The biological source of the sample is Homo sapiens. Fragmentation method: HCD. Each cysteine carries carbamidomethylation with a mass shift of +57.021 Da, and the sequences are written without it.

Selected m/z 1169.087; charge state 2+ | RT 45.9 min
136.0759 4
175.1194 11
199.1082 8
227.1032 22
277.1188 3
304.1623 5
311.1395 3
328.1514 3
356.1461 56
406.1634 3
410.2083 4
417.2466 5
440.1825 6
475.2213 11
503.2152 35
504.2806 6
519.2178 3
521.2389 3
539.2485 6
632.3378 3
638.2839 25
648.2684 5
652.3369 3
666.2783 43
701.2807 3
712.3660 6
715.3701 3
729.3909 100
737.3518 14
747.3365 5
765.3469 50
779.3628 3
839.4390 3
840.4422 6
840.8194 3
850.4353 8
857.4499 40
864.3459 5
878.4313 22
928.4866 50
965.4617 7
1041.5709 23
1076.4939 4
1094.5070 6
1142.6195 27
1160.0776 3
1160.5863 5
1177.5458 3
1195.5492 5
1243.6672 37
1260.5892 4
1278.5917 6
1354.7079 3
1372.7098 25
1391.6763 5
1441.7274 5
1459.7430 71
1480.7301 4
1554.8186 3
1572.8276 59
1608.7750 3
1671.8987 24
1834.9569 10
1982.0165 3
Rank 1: PEEFYVLSETTLAQPQSLER (almost certain)
Theoretical neutral mass: 2336.1536 Da
Share of listed intensity explained: 96%
Backbone bonds with an ion: 18 of 19
From protein: UBX domain-containing protein 6 (UBXN6, Q9BZV1)
Residues: 236-255
Species: Homo sapiens
Observed mass: 2336.159 Da
Residues the ladder does not order: P1-E2
Fragment matches:
immonium Y 136.0759
y1 175.1194
a2 199.1082
b2 227.1032
int(EF) 277.1188
y2 304.1623
int(FY) 311.1395
a3 328.1514
b3 356.1461
int(EEF) 406.1634
int(FYV) 410.2083
y3 417.2466
int(EFY) 440.1825
a4 475.2213
b4 503.2152
y4 504.2806
int(EFYV) 539.2485
y5 632.3378
a5 638.2839
b5-H2O 648.2684
b5 666.2783
y6-NH3 712.3660
y6 729.3909
a6 737.3518
b6-H2O 747.3365
b6 765.3469
y7-H2O 839.4390
a7 850.4353
y7 857.4499
b7 878.4313
y8 928.4866
b8 965.4617
y9 1041.5709
b9-H2O 1076.4939
b9 1094.5070
y10 1142.6195
precursor-H2O++ 1160.0776
precursor-H2O++ isotope 1160.5863
b10-H2O 1177.5458
b10 1195.5492
y11 1243.6672
b11-H2O 1278.5917
y12-H2O 1354.7079
y12 1372.7098
b12-H2O 1391.6763
y13-H2O 1441.7274
y13 1459.7430
b13 1480.7301
y14-H2O 1554.8186
y14 1572.8276
b14 1608.7750
y15 1671.8987
y16 1834.9569
y17 1982.0165